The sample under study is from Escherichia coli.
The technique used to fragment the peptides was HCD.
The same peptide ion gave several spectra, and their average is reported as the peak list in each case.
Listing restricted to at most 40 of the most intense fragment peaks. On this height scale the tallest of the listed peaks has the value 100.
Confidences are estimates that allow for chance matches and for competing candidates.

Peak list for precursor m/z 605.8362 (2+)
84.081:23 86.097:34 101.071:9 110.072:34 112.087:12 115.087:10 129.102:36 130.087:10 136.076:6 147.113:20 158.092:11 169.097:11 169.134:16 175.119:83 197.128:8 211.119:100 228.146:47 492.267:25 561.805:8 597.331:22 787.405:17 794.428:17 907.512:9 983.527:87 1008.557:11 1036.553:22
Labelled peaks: 86.10 -> Imm-L/I, 112.09 -> Imm-R-NH3, 158.09 -> y1-NH3, 169.13 -> int PV-CO, 175.12 -> y1, 197.13 -> int PV, 211.12 -> b2-NH3, 228.15 -> b2, 492.27 -> y9++, 561.81 -> y10-NH3++, 787.41 -> y7, 794.43 -> b8, 907.51 -> b9, 983.53 -> y9, 1008.56 -> a10, 1036.55 -> b10
Hits:
- ARPVNNAALER 0.99
Calculated mass: 1209.6578 Da; Protein match: DNA polymerase III subunit tau (dnaX, P06710); Position in protein: 439-449; Order taken from the database: A1-R2, P3-V4, N5-A8